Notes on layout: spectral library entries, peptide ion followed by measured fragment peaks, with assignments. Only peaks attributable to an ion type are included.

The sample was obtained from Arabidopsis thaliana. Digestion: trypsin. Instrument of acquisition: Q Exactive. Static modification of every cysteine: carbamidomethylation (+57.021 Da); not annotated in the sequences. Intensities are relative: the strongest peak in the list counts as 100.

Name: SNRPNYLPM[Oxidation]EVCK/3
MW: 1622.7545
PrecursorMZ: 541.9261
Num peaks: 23
129.102 6 y1-H2O+
136.076 60 immonium Y
212.104 5 int PN
245.095 11 int PM[Oxidation]
307.143 20 y2+
358.181 18 b3+
366.675 13 b6++
374.137 14 int PM[Oxidation]E
390.175 38 y6++
406.212 8 y3+
414.705 5 b7-NH3++
423.217 10 b7++
473.205 16 int PM[Oxidation]EV
535.253 9 y4+
569.282 35 b5+
618.294 5 y5-CH4SO+
682.290 9 y5+
704.347 46 a6+
715.344 58 y6-CH4SO+
732.342 90 b6+
779.343 100 y6+
817.430 21 a7+
845.424 20 b7+
Probability: 0.98